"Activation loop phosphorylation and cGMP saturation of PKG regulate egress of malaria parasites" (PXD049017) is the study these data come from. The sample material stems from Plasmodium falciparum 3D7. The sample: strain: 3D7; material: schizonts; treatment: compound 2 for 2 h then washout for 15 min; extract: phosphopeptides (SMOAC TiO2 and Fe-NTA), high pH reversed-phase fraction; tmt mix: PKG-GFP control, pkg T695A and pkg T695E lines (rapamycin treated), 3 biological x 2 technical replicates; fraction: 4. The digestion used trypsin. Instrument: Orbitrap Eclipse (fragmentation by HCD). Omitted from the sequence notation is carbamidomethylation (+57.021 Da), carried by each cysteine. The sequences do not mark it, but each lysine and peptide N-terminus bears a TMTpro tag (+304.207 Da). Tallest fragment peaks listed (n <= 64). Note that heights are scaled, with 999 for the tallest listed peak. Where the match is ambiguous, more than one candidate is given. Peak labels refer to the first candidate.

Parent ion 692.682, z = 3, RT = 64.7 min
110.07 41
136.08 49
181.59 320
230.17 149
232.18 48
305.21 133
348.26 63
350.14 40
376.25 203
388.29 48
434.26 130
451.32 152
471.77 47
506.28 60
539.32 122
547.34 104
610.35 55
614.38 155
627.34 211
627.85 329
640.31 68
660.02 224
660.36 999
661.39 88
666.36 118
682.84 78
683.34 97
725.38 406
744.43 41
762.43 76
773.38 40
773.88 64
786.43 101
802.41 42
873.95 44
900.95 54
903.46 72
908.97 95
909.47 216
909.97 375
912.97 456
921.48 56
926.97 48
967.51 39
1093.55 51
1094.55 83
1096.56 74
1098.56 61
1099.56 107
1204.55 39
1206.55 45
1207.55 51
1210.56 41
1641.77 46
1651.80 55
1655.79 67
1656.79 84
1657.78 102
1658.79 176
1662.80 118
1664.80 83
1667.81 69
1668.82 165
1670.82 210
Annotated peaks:
mz,ion
451.32,y1
614.38,y2
786.43,y4
471.77,y5^2
376.25,b1
539.32,b2
610.35,b3
725.38,b4
967.51,b6
506.28,y6-98^2
627.34,y8-98^2
682.84,b10-98^2
348.26,a1
660.02,prec-98^3
350.14,int(YAD)
136.08,imm(Y)
305.21,tag ion
683.34,b10-98^2 isotope
Putative peptide: AYADIES[Phospho]RGDYK
Estimated confidence: firm
Other possibilities: none in contention
Mods: phosphorylation on S7
Cleavages seen: 9 of 11
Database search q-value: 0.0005
From protein: Nucleoside transporter 1 (NT1, Q8IDM6)
Organism: Plasmodium falciparum
Neutral mass: 2075.024 Da
Order not fixed by the main ion series: I5-E6, G9-D10